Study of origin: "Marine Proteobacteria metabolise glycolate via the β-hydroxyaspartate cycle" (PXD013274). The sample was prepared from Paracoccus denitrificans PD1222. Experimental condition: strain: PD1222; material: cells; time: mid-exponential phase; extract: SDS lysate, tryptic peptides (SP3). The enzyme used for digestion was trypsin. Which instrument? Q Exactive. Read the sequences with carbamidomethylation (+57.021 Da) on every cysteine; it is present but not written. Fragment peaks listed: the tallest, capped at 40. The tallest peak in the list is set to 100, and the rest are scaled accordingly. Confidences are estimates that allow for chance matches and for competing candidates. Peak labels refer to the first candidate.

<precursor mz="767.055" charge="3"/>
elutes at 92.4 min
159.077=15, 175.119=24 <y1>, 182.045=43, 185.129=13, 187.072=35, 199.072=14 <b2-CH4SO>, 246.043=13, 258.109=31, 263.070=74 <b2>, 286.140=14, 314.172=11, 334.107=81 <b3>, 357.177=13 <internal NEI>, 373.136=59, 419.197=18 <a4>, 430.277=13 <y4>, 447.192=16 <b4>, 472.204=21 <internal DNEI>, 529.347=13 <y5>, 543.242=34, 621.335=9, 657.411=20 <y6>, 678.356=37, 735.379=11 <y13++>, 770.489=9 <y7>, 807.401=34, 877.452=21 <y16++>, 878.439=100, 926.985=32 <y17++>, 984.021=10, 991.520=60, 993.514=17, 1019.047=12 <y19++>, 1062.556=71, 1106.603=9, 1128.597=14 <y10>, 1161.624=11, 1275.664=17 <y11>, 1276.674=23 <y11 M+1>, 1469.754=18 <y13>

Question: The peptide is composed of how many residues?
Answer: A total of 21 residues.

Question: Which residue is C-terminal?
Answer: Arginine, R.

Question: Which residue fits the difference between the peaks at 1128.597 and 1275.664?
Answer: Measured gap 147.067 versus residue mass 147.068: a match to phenylalanine (F).

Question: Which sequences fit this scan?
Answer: DM[Oxidation]AIVGNIGHFDNEIQVAALR, secure